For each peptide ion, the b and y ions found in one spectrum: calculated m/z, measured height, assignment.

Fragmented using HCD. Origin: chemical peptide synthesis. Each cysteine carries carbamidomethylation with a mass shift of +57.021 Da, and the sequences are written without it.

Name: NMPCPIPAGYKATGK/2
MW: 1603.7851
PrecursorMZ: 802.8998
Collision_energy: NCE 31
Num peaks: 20
147.113 11 y1
204.134 2 y2
246.091 9 b2
305.182 5 y3
343.143 6 b3
376.219 4 y4
446.748 9 y9^2
504.314 6 y5
551.816 3 y11^2
631.832 11 y12^2
680.358 74 y13^2
713.311 2 b6
724.399 7 y7
745.878 6 y14^2
795.436 2 y8
892.489 100 y9
1005.573 2 y10
1102.625 86 y11
1262.656 7 y12
1359.709 29 y13

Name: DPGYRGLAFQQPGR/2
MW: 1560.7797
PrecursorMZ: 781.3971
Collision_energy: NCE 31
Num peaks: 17
175.119 1 y1
213.087 1 b2
270.108 1 b3
329.193 1 y3
565.315 1 y10^2
585.310 1 y5
646.847 1 y11^2
675.357 1 y12^2
723.884 100 y13^2
732.379 1 y6
803.416 1 y7
916.500 1 y8
973.521 2 y9
977.484 1 b9
1105.542 1 b10
1233.601 1 b11
1387.675 1 b13

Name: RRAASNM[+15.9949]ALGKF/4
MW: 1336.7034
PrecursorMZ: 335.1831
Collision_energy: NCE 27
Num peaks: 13
157.108 1 b2^2
166.086 3 y1
232.647 1 y4^2
268.470 7 b7^3
271.662 4 b5^2
294.181 5 y2
328.683 100 b6^2
351.203 16 y3
402.201 23 b7^2
437.719 7 b8^2
464.287 11 y4
535.324 3 y5
656.359 1 b6

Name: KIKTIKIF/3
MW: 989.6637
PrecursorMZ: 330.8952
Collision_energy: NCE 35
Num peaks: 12
166.086 100 y1
242.186 50 b2
279.170 10 y2
370.281 3 b3
375.250 5 y6^2
407.265 27 y3
413.300 2 b7^2
471.329 10 b4
520.349 7 y4
584.413 11 b5
621.397 6 y5
749.492 2 y6

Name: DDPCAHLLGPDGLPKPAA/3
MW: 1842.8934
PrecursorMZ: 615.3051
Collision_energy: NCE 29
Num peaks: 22
161.092 4 y2
231.061 25 b2
242.150 10 y5^2
258.145 58 y3
386.240 6 y4
433.243 48 y9^2
461.753 30 y10^2
483.293 100 y5
490.219 5 b9^2
624.769 9 b12^2
653.398 24 y7
678.885 9 y14^2
696.241 7 b6
758.901 9 y15^2
768.425 18 y8
807.427 65 y16^2
809.325 12 b7
865.478 15 y9
922.499 19 y10
979.430 16 b9
1035.583 5 y11
1248.531 8 b12

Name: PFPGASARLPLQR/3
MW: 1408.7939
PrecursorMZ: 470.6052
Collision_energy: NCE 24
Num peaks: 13
175.119 1 y1
245.128 11 b2
303.178 1 y2
342.181 1 b3
427.272 1 y7^2
449.251 1 b9^2
470.788 2 y8^2
506.307 1 y9^2
513.314 1 y4
534.817 3 y10^2
583.344 100 y11^2
626.398 1 y5
656.878 7 y12^2

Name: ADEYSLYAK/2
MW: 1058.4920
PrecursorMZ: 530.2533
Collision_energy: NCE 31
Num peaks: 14
147.113 17 y1
187.071 88 b2
218.150 33 y2
291.168 1 y5^2
316.114 28 b3
372.700 2 y6^2
381.213 52 y3
479.177 2 b4
494.297 22 y4
566.209 1 b5
581.329 94 y5
744.393 100 y6
873.435 73 y7
988.462 35 y8

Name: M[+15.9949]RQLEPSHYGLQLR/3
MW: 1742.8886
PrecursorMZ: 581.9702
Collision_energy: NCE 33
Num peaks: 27
175.119 15 y1
216.605 1 b3^2
288.203 3 y2
304.144 4 b2
337.668 5 b5^2
386.195 2 b6^2
416.262 7 y3
429.711 1 b7^2
432.202 6 b3
443.748 40 y7^2
487.264 5 y8^2
498.240 17 b8^2
529.346 7 y4
535.791 27 y9^2
545.286 10 b4
579.772 6 b9^2
586.367 94 y5
608.282 7 b10^2
664.824 3 b11^2
674.329 50 b5
728.854 4 b12^2
749.430 100 y6
785.396 1 b13^2
858.414 32 b7
886.489 16 y7
973.521 9 y8
1070.574 9 y9